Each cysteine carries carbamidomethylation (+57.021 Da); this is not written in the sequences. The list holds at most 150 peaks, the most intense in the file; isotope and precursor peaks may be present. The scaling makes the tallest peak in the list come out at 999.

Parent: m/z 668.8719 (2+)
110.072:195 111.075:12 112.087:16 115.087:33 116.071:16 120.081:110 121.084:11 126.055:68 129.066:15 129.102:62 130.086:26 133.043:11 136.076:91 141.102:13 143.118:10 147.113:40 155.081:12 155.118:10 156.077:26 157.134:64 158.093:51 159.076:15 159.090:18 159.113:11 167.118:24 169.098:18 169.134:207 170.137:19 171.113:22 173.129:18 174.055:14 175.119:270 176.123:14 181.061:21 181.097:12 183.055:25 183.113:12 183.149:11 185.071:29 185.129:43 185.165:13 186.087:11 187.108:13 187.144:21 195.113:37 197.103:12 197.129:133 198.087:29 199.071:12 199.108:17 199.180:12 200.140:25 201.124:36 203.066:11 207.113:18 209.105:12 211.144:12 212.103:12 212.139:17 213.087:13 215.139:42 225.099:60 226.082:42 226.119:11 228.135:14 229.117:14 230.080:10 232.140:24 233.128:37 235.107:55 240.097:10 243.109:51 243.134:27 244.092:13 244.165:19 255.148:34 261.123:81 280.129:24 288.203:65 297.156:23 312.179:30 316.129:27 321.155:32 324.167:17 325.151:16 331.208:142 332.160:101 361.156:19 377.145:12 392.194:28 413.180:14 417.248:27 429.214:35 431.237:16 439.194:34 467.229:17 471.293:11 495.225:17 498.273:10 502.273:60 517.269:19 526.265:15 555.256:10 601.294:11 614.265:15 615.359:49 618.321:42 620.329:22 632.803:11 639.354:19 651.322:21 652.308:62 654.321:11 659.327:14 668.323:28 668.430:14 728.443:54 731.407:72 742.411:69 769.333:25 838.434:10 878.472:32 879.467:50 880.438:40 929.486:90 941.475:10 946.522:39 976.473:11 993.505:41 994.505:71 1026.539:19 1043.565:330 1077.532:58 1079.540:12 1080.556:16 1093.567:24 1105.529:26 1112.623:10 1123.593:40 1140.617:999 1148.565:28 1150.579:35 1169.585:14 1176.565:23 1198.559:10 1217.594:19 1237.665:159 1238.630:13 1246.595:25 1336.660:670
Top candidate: VPPPW[+31.9898]LIAQQR
Probability: 90%
Modified residues: dioxidation on W5; Calculated mass: 1335.7299 Da; Mass error: -0.5 ppm
Peaks accounted for:
112.087 → immonium R-NH3
158.093 → y1-NH3
159.090 → immonium W
169.134 → a2
170.137 → a2 M+1
175.119 → y1
176.123 → y1 M+1
197.129 → b2
413.180 → int(PPW[+31.9898])
429.214 → int(PW[+31.9898]L)
431.237 → y3
502.273 → y4
526.265 → int(PPW[+31.9898]L)
615.359 → y5
639.354 → int(PPW[+31.9898]LI)
728.443 → y6
929.486 → y7-NH3
1026.539 → y8-NH3
1043.565 → y8
1123.593 → y9-NH3
1140.617 → y9
1237.665 → y10

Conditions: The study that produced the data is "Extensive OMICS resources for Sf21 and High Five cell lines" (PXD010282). Species in the dataset: Spodoptera frugiperda and Trichoplusia ni. Sample conditions: strain: Sf21; material: cells; extract: tryptic peptides, high pH reversed-phase prefractionated; method: MaxQuant Andromeda peak list, HCD FTMS. Protease: trypsin. Multiply charged fragments may be listed at their singly charged m/z, since the data were charge-deconvoluted.